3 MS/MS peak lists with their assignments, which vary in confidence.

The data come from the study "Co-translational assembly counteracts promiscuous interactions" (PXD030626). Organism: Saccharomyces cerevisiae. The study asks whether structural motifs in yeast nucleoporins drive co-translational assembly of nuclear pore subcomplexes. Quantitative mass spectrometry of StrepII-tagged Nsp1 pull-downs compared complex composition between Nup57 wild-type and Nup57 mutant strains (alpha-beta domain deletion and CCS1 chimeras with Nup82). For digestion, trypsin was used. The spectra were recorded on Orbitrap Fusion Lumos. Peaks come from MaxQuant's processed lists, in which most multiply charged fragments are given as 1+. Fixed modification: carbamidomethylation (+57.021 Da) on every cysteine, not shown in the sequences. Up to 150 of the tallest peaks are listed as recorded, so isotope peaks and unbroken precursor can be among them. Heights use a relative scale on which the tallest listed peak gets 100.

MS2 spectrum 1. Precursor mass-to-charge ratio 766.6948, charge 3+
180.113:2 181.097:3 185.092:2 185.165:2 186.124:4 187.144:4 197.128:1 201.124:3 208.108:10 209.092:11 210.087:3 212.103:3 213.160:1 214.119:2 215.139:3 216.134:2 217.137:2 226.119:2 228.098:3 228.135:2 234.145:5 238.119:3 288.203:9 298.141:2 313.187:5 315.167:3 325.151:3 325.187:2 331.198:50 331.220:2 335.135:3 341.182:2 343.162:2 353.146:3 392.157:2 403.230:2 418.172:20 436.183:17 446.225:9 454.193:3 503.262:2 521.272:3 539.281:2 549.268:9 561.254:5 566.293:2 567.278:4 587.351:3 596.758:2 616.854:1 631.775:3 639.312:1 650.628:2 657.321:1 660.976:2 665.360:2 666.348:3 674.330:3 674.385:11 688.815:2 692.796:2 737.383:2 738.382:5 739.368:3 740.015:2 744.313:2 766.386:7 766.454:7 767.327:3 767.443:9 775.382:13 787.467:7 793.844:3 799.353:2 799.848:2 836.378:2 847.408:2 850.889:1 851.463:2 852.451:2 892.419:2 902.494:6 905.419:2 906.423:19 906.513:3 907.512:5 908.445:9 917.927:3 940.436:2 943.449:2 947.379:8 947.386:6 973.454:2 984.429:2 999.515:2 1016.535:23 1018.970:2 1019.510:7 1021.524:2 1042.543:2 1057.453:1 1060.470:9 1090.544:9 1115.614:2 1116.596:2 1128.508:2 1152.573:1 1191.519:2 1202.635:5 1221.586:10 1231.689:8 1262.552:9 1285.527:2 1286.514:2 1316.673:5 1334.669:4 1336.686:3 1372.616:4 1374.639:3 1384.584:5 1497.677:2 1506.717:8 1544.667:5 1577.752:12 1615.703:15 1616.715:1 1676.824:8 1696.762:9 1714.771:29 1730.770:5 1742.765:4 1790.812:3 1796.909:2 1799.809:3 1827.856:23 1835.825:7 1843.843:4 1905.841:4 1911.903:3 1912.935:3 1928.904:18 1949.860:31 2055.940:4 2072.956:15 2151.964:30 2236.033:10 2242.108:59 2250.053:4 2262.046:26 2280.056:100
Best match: QPGSTIVAGDIMAIMTLDDPSK and a calcium ion in place of two protons (+37.947 Da), position not fixed by the fragments - highly likely
Peak annotations: internal PS = 185.092 | internal IV-CO = 185.165 | internal TI-CO = 187.144 | internal TI-H2O = 197.128 | b(2)-H2O = 208.108 | b(2)-NH3 = 209.092 | internal IV = 213.160 | internal TI = 215.139 | y(2)-H2O = 216.134 | b(2) = 226.119 | internal VAG = 228.135 | y(2) = 234.145 | y(3)-H2O = 313.187 | y(3) = 331.198 | internal PGST = 343.162 | b(4)-NH3 = 353.146 | y(4) = 446.225 | b(5)-NH3 = 454.193 | y(5) = 561.254 | b(6)-H2O = 566.293 | b(6)-NH3 = 567.278 | b(7)-H2O = 665.360 | b(7)-NH3 = 666.348 | y(6) = 674.330 | b(8)-NH3 = 737.383 | y(7) = 775.382 | y(15)-H2O^2 = 799.353 | y(15)-NH3^2 = 799.848 | y(17)-H2O^2 = 905.419 | y(8) = 906.423 | b(10)-NH3 = 947.379 | y(9) = 1019.510 | b(11)-NH3 = 1060.470 | y(10) = 1090.544 | y(11) = 1221.586 | y(12) = 1334.669 | b(14)-H2O = 1374.639 | y(14) = 1544.667 | y(15) = 1615.703 | y(15) M+1 = 1616.715 | y(16)-H2O = 1696.762 | y(16) = 1714.771 | y(17) = 1827.856 | b(18)-NH3 = 1835.825 | y(18) = 1928.904 | b(19)-H2O = 1949.860 | y(20)-NH3 = 2055.940 | y(20) = 2072.956 | b(21) = 2151.964

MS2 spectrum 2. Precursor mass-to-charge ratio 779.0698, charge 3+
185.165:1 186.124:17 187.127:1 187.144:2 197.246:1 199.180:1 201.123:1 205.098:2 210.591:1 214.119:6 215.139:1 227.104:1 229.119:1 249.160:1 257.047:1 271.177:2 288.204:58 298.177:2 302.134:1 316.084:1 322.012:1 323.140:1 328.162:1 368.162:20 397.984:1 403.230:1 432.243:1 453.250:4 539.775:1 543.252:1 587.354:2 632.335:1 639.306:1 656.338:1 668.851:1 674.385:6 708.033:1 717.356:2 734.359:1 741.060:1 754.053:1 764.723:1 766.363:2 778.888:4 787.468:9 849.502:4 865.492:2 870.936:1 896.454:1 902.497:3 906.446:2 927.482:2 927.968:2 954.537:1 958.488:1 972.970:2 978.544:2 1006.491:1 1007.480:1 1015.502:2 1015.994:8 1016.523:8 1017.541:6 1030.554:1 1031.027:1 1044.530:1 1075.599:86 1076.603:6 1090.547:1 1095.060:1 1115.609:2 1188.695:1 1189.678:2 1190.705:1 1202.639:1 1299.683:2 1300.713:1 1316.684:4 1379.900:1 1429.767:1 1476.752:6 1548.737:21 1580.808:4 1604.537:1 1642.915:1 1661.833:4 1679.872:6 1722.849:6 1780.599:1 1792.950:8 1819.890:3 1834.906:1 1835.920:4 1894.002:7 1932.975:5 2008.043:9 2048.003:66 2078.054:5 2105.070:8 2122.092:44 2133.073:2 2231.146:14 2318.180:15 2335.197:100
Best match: no confident match

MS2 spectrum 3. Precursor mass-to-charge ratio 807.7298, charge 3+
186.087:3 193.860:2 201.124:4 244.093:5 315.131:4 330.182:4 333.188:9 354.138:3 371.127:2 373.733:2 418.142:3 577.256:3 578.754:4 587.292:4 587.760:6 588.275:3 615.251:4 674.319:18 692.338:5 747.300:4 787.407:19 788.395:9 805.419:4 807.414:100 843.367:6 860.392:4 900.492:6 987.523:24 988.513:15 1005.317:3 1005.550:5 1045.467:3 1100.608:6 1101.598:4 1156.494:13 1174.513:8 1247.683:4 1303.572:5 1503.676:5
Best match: no confident match